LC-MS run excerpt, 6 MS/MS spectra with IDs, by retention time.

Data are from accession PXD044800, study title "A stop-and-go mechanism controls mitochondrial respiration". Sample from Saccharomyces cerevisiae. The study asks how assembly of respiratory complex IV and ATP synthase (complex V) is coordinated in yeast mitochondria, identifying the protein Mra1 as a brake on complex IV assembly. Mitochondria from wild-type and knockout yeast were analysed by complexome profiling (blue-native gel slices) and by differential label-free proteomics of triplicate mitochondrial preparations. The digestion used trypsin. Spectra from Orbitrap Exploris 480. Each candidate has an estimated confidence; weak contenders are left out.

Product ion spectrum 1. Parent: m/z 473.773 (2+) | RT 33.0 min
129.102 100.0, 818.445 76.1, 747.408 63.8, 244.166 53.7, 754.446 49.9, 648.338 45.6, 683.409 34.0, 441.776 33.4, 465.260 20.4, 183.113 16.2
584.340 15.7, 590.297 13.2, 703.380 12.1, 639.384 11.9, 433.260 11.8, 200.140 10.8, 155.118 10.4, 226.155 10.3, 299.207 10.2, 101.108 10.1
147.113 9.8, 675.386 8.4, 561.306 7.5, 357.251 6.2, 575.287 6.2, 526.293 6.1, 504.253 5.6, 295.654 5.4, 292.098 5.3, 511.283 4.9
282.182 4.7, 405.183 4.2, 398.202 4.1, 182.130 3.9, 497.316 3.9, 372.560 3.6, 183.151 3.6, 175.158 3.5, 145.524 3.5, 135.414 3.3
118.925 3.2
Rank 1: KAVSGM[+15.9949]LPK, probability 99%
Peak labels:
mz,ion
101.108,a1
129.102,y1-H2O
147.113,y1
182.130,b2-H2O
183.113,b2-NH3
200.140,b2
226.155,y2-H2O
244.166,y2
282.182,b3-NH3
292.098,SGM[+15.9949] internal
295.654,b6^2
299.207,b3
357.251,y3
405.183,SGM[+15.9949]L internal
441.776,prec-CH4SO^2
465.260,prec-NH3^2
561.306,y5
584.340,y6-CH4SO
590.297,b6
639.384,b7-CH4SO
648.338,y6
675.386,a7
683.409,y7-CH4SO
703.380,b7
747.408,y7
754.446,y8-CH4SO
818.445,y8

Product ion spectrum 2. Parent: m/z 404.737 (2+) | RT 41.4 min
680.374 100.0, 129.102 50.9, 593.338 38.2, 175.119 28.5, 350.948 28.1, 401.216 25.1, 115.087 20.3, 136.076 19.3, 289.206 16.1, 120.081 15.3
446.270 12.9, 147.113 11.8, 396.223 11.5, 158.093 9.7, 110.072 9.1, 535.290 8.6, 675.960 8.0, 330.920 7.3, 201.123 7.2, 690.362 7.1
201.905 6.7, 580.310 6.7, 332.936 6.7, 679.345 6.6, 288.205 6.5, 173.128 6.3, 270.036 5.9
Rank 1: KSFSALR, probability 99%
Peak labels:
mz,ion
120.081,imm. F
158.093,y1-NH3
175.119,y1
288.205,y2
396.223,prec-NH3^2
446.270,y4
593.338,y5
680.374,y6

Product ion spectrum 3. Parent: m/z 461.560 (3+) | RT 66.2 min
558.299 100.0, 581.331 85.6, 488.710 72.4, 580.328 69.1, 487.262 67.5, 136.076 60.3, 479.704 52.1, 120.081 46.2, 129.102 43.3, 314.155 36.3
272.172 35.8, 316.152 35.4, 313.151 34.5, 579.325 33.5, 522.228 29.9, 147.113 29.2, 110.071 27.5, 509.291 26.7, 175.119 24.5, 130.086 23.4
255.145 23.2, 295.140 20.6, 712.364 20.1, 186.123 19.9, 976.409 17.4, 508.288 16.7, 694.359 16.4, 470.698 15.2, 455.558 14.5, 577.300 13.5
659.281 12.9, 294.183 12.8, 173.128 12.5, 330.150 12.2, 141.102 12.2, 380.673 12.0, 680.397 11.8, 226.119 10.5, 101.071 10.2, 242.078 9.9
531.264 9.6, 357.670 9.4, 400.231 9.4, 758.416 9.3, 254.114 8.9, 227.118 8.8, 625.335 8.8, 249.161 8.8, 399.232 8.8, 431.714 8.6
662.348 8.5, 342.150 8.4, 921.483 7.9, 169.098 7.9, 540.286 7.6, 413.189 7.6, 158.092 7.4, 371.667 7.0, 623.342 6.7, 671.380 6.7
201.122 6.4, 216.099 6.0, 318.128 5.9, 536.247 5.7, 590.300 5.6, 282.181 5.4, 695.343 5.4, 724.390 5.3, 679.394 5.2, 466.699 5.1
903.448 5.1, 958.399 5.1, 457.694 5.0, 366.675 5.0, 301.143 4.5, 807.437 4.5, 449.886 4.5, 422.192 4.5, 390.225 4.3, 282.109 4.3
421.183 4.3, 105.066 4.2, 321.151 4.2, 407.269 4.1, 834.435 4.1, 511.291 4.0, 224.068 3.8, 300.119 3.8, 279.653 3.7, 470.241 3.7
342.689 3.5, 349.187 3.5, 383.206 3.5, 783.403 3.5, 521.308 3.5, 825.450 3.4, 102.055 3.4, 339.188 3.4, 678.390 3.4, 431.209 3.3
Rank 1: SRYDHTTDIFK, probability 99%
Peak labels:
mz,ion
110.071,imm. H
120.081,imm. F
129.102,y1-H2O
130.086,y1-NH3
136.076,imm. Y
147.113,y1
294.183,y2
300.119,TTD-H2O internal
318.128,TTD internal
330.150,b5^2
371.667,b6-H2O^2
380.673,b6^2
407.269,y3
422.192,b7-H2O^2
455.558,prec-H2O^3
479.704,b8-H2O^2
488.710,b8^2
522.228,b4
536.247,b9-H2O^2
623.342,y5
659.281,b5
724.390,y6
958.399,b8-H2O
976.409,b8

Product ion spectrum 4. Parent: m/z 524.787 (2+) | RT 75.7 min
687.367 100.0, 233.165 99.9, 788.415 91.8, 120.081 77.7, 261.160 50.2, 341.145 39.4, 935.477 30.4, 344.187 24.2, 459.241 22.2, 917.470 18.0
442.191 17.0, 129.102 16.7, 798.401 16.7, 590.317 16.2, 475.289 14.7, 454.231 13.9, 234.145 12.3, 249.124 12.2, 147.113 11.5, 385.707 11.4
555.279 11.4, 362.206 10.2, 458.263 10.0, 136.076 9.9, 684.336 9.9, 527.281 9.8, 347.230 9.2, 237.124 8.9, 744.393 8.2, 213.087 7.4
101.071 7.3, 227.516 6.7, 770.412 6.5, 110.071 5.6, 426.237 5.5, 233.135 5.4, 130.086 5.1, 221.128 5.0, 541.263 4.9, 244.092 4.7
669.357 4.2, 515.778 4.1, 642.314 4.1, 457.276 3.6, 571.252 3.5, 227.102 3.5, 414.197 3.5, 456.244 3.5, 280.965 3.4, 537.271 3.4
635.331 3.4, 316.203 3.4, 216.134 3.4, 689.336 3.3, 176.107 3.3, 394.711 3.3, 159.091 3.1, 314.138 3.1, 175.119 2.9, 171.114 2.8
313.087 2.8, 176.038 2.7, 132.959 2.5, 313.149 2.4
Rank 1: IFTPDQISK, probability 99%
Peak labels:
mz,ion
101.071,imm. Q
120.081,imm. F
129.102,y1-H2O
130.086,y1-NH3
147.113,y1
213.087,PD internal
216.134,y2-H2O
221.128,FT-CO internal
233.165,a2
234.145,y2
244.092,DQ internal
249.124,FT internal
261.160,b2
341.145,PDQ internal
344.187,y6^2
347.230,y3
362.206,b3
385.707,y7-H2O^2
394.711,y7^2
442.191,TPDQ internal
454.231,PDQI internal
457.276,y4-H2O
458.263,y4-NH3
459.241,y8-H2O^2
475.289,y4
515.778,prec-H2O^2
541.263,PDQIS internal
590.317,y5
669.357,y6-H2O
684.336,b6-H2O
687.367,y6
770.412,y7-H2O
788.415,y7
798.401,b7-NH3
917.470,y8-H2O
935.477,y8

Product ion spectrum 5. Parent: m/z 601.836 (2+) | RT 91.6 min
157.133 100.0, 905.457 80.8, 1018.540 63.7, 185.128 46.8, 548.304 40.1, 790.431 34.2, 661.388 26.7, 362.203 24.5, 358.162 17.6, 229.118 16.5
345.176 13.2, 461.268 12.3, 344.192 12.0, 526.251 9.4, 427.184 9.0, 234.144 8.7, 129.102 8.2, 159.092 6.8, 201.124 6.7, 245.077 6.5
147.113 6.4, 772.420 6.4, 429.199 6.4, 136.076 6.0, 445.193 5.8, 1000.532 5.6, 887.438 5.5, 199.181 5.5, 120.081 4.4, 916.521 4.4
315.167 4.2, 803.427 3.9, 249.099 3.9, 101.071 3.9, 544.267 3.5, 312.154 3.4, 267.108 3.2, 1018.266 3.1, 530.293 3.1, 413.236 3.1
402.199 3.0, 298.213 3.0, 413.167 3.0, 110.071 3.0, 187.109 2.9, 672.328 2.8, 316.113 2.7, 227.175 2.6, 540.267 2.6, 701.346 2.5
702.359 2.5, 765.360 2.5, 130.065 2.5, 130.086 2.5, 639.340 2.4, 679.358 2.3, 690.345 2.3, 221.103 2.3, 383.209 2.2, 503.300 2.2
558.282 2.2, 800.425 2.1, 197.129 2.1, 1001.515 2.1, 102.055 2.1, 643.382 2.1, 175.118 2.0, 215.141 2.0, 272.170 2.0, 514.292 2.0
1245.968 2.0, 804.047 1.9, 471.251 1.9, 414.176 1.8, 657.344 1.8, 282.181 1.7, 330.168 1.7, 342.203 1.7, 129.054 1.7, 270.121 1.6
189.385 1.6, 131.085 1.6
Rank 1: AIIDELSVQSK, probability 99%
Peak labels:
mz,ion
101.071,imm. Q
102.055,imm. E
129.102,y1-H2O
130.086,y1-NH3
147.113,y1
157.133,a2
185.128,b2
187.109,SV internal
199.181,II-CO internal
201.124,LS internal
227.175,II internal
229.118,ID internal
234.144,y2
245.077,DE internal
298.213,b3
312.154,ELS-H2O internal
315.167,SVQ internal
330.168,ELS internal
342.203,IID internal
344.192,y3-H2O
345.176,y3-NH3
358.162,IDE internal
362.203,y3
402.199,SVQS internal
413.236,b4
445.193,DELS internal
461.268,y4
530.293,y5-H2O
548.304,y5
643.382,y6-H2O
661.388,y6
772.420,y7-H2O
790.431,y7
887.438,y8-H2O
905.457,y8
1000.532,y9-H2O
1001.515,y9-NH3
1018.540,y9

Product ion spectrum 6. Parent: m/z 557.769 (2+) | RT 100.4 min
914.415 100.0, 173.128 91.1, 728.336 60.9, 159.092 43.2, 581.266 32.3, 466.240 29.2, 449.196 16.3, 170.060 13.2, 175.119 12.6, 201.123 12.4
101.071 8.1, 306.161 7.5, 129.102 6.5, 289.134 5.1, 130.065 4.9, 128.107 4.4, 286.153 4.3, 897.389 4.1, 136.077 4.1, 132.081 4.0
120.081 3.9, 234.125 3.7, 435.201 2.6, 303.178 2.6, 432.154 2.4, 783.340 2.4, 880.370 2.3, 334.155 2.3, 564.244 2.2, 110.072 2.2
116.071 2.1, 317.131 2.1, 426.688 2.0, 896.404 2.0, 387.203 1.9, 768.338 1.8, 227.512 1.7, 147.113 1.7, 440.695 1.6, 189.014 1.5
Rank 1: TVWFDYQR, probability 99%
Peak labels:
mz,ion
101.071,imm. Q
120.081,imm. F
136.077,imm. Y
159.092,imm. W
173.128,a2
175.119,y1
201.123,b2
286.153,y2-NH3
303.178,y2
306.161,WF-CO internal
334.155,WF internal
387.203,b3
449.196,y6-NH3^2
466.240,y3
564.244,y4-NH3
581.266,y4
728.336,y5
896.404,y6-H2O
897.389,y6-NH3
914.415,y6